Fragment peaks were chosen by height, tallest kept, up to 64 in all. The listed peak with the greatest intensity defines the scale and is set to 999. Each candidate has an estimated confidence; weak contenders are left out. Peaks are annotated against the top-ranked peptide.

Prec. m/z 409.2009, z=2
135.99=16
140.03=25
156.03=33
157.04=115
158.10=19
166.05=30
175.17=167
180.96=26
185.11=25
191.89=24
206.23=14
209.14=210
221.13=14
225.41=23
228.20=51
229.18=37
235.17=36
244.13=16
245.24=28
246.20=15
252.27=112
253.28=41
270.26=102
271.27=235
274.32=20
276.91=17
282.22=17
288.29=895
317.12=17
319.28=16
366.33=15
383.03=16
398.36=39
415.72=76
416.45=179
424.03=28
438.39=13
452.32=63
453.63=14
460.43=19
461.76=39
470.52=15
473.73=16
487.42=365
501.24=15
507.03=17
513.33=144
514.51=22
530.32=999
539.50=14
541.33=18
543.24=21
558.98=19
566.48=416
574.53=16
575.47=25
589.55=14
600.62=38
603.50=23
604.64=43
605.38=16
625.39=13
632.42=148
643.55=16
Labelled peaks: y1 = 175.17, y2 = 288.29, b4 = 416.45, b5 = 530.32, y1-H2O = 157.04, y2-H2O = 270.26, y2-NH3 = 271.27, b4-H2O = 398.36, b5-NH3 = 513.33, b5-NH3 isotope = 514.51
Candidate sequences:
1. GGWDNLR [less likely]
Precursor neutral mass: 816.387 Da

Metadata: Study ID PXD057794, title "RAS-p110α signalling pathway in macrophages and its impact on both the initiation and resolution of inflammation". Material from Mus musculus was analysed. Secreted proteins (100 µg) trypsin-digested, desalted on Oasis HLB, nanoACQUITY LC with a 180 min gradient coupled to LTQ Orbitrap XL, positive mode, data-dependent top-5 MS/MS, label-free spectral counting. Sample details: material: culture supernatant (secretome). Peptides were produced with trypsin as the protease. Fragment m/z values are accurate only to about 0.5.